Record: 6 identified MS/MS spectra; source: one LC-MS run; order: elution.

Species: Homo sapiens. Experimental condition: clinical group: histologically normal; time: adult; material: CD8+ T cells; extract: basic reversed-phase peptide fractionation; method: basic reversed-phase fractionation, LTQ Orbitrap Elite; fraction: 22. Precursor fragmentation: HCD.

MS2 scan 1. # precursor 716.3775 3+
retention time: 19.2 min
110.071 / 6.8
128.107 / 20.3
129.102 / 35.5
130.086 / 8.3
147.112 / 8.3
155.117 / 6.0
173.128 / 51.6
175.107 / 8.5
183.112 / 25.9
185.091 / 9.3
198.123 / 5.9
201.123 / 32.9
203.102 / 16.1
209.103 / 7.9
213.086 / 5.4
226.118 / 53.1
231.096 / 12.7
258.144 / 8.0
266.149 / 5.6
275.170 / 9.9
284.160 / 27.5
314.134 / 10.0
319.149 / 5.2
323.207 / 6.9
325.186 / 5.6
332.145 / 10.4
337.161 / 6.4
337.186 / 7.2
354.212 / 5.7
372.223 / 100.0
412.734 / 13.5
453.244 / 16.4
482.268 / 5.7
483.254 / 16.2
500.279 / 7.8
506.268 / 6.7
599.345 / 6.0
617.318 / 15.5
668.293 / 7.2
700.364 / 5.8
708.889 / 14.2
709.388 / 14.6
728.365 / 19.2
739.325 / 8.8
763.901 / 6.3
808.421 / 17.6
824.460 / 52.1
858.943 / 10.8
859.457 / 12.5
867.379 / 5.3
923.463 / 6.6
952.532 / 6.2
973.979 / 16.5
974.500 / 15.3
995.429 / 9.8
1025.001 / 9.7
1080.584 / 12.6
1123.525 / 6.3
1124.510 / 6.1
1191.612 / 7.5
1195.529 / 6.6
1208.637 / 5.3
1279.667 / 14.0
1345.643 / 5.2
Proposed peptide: VTTETAQHAQGAKPQVQPQK (prob. 90%)
Modified residues: none; Theoretical neutral mass: 2146.1131 Da; Explained intensity: 68%; Protein's organism: Homo sapiens; Precursor neutral mass: 2146.111 Da
Fragment matches: 147.11 = y1; 275.17 = y2; 372.22 = y3; 500.28 = y4; 599.35 = y5; 824.46 = y7; 412.73 = y7(2+); 708.89 = y13(2+); 201.12 = b2; 129.10 = y1-H2O; 130.09 = y1-NH3; 258.14 = y2-NH3; 354.21 = y3-H2O; 482.27 = y4-H2O; 483.25 = y4-NH3; 183.11 = b2-H2O; 284.16 = b3-H2O; 173.13 = a2; 175.11 = int. TT-CO; 185.09 = int. TT-H2O; 198.12 = int. PQ-CO; 203.10 = int. TT; 209.10 = int. HA; 213.09 = int. TE-H2O; 226.12 = int. PQ; 231.10 = int. TE; 314.13 = int. TTE-H2O; 325.19 = int. PQV; 332.15 = int. TTE; 337.16 = int. AQH; 453.24 = int. PQVQ; 110.07 = immonium H; 709.39 = y13(2+) isotope

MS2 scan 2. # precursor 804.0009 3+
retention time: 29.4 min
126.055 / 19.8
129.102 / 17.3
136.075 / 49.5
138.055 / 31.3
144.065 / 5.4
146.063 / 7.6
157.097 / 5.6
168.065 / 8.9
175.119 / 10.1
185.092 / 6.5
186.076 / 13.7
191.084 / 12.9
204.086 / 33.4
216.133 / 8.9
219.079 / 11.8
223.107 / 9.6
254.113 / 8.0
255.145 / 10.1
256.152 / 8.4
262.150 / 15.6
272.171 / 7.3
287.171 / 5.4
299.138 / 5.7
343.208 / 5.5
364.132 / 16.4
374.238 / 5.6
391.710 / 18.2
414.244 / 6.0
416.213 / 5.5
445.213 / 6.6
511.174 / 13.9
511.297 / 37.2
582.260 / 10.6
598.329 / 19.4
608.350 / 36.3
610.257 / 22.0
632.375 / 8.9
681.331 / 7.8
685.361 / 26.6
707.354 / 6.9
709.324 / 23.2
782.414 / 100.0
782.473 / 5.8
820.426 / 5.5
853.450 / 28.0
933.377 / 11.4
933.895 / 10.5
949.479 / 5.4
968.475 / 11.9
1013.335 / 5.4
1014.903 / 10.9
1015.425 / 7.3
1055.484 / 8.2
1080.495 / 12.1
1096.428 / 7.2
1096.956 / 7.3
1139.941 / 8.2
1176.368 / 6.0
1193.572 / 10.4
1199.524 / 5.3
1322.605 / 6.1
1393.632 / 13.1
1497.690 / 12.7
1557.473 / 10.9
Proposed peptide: C[Carbamidomethyl]SRM[Oxidation]SYYC[Carbamidomethyl]SGSSDAPSSPAAPR (prob. 90%)
Modified residues: carbamidomethylation on C1, oxidation on M4 and carbamidomethylation on C8; Theoretical neutral mass: 2408.9784 Da; Explained intensity: 38%; Protein's organism: Homo sapiens; Precursor neutral mass: 2408.981 Da
Fragment matches: 175.12 = y1; 272.17 = y2; 343.21 = y3; 414.24 = y4; 511.30 = y5; 256.15 = y5(2+); 598.33 = y6; 685.36 = y7; 782.41 = y8; 391.71 = y8(2+); 853.45 = y9; 968.48 = y10; 255.15 = y2-NH3; 136.08 = immonium Y

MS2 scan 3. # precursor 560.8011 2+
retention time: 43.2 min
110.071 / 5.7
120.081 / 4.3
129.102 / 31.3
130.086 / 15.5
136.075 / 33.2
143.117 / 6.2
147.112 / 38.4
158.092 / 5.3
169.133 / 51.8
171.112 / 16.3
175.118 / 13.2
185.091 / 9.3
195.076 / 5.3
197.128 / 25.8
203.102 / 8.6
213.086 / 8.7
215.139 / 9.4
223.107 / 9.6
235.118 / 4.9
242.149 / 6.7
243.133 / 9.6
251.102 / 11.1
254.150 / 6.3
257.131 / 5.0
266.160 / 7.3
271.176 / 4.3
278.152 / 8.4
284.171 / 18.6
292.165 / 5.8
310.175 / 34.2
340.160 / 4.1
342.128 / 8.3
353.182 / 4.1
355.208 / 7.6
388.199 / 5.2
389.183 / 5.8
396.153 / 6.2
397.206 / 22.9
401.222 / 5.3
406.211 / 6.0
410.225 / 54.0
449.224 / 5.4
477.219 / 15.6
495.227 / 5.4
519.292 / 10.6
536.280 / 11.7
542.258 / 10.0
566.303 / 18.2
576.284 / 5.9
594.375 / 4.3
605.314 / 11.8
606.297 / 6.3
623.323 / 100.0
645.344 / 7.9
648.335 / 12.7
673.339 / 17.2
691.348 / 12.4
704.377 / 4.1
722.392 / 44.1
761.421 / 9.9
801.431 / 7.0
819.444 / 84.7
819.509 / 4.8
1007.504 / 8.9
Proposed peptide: LGMPVGPNAHK (prob. 99%)
Modified residues: none; Theoretical neutral mass: 1119.5859 Da; Explained intensity: 58%; Protein's organism: Homo sapiens; Precursor neutral mass: 1119.588 Da
Fragment matches: 147.11 = y1; 284.17 = y2; 355.21 = y3; 566.30 = y5; 623.32 = y6; 722.39 = y7; 819.44 = y8; 410.23 = y8(2+); 1007.50 = y10; 171.11 = b2; 129.10 = y1-H2O; 130.09 = y1-NH3; 266.16 = y2-H2O; 606.30 = y6-NH3; 143.12 = a2; 169.13 = int. PV-CO; 197.13 = int. PV; 254.15 = int. PVG; 340.16 = int. GPNA; 536.28 = int. PVGPNA; 110.07 = immonium H

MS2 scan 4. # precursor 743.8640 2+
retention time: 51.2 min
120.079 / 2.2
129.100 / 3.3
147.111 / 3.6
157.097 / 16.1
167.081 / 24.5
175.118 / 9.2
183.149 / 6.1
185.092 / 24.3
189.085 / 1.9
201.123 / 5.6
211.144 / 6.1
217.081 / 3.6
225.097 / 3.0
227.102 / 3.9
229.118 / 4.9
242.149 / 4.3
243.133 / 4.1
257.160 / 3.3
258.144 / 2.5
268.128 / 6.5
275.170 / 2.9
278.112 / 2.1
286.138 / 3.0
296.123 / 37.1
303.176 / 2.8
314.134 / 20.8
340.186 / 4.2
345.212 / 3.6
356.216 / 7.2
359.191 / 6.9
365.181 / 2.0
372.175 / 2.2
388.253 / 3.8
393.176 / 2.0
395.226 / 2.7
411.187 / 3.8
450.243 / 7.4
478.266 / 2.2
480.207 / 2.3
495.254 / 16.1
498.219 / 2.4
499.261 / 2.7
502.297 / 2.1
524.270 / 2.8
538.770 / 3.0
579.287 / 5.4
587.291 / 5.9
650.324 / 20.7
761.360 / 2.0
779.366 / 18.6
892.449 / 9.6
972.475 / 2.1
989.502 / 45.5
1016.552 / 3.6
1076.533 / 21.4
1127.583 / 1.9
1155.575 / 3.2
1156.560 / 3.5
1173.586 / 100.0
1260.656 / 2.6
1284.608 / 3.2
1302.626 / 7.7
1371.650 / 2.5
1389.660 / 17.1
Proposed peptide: PSEPSPLEAEFQR (prob. 99%)
Modified residues: none; Theoretical neutral mass: 1485.7100 Da; Explained intensity: 85%; Protein's organism: Homo sapiens; Precursor neutral mass: 1485.713 Da
Fragment matches: 175.12 = y1; 303.18 = y2; 450.24 = y3; 579.29 = y4; 650.32 = y5; 779.37 = y6; 892.45 = y7; 989.50 = y8; 495.25 = y8(2+); 1076.53 = y9; 538.77 = y9(2+); 1173.59 = y10; 587.29 = y10(2+); 1302.63 = y11; 1389.66 = y12; 185.09 = b2; 314.13 = b3; 411.19 = b4; 498.22 = b5; 761.36 = y6-H2O; 972.48 = y8-NH3; 1155.58 = y10-H2O; 1156.56 = y10-NH3; 1284.61 = y11-H2O; 1371.65 = y12-H2O; 167.08 = b2-H2O; 296.12 = b3-H2O; 393.18 = b4-H2O; 480.21 = b5-H2O; 157.10 = a2; 286.14 = a3; 183.15 = int. PL-CO; 189.09 = int. SE-CO; 211.14 = int. PL; 217.08 = int. SE; 227.10 = int. EP; 243.13 = int. LE; 340.19 = int. PLE; 395.23 = int. PSPL; 524.27 = int. PSPLE; 120.08 = immonium F

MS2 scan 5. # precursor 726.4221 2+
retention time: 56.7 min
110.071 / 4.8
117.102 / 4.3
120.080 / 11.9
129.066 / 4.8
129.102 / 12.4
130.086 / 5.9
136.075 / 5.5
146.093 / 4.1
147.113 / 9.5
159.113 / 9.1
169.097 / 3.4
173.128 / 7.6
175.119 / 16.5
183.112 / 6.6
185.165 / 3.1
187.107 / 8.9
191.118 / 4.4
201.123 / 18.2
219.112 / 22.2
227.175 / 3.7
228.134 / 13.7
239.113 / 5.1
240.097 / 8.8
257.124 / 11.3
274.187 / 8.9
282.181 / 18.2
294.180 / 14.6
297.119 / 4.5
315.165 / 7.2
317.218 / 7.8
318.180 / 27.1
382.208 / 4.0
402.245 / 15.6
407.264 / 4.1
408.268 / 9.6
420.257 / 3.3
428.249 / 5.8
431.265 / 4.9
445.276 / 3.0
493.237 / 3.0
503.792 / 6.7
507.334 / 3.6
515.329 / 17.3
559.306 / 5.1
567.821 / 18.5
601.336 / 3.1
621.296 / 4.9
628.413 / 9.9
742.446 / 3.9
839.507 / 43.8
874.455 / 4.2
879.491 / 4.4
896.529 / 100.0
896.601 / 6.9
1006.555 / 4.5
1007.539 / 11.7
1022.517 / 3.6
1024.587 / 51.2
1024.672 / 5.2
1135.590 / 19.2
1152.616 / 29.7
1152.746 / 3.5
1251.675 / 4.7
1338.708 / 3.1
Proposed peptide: LSVQQGPNLLQVR (prob. 99%)
Modified residues: none; Theoretical neutral mass: 1450.8256 Da; Explained intensity: 54%; Protein's organism: Homo sapiens; Precursor neutral mass: 1450.830 Da
Fragment matches: 175.12 = y1; 274.19 = y2; 402.25 = y3; 515.33 = y4; 628.41 = y5; 839.51 = y7; 420.26 = y7(2+); 896.53 = y8; 1024.59 = y9; 201.12 = b2; 428.25 = b4; 183.11 = b2-H2O; 282.18 = b3-H2O; 173.13 = a2; 159.11 = int. SV-CO; 169.10 = int. SV-H2O; 187.11 = int. SV; 227.18 = int. LL; 228.13 = int. VQ; 257.12 = int. QQ; 315.17 = int. SVQ; 382.21 = int. GPNL

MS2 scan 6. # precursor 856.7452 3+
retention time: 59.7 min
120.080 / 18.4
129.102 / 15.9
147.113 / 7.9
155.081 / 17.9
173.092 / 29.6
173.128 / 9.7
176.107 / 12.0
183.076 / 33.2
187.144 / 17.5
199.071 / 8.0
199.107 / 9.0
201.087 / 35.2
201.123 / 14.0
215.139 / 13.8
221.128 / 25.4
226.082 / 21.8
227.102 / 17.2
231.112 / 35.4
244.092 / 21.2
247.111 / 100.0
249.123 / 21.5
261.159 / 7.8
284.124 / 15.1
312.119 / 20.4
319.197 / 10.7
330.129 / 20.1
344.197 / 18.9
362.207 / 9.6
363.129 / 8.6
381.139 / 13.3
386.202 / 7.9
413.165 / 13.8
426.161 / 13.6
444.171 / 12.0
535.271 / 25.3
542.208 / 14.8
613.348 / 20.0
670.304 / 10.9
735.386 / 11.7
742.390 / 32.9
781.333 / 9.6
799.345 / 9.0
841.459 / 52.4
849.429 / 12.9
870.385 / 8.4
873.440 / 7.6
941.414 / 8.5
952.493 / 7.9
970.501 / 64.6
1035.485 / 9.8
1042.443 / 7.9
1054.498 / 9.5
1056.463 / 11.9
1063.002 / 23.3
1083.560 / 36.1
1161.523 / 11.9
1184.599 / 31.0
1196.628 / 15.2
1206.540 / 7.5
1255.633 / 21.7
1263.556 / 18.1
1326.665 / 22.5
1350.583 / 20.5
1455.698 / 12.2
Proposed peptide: EAENPEGEEKEAATLEVERPLPM (prob. 90%)
Modified residues: none; Theoretical neutral mass: 2567.2061 Da; Explained intensity: 41%; Protein's organism: Homo sapiens; Precursor neutral mass: 2567.214 Da
Fragment matches: 247.11 = y2; 613.35 = y5; 742.39 = y6; 841.46 = y7; 970.50 = y8; 201.09 = b2; 330.13 = b3; 444.17 = b4; 952.49 = y8-H2O; 183.08 = b2-H2O; 312.12 = b3-H2O; 426.16 = b4-H2O; 173.09 = a2; 284.12 = int. PEG; 413.17 = int. PEGE; 542.21 = int. PEGEE; 670.30 = int. PEGEEK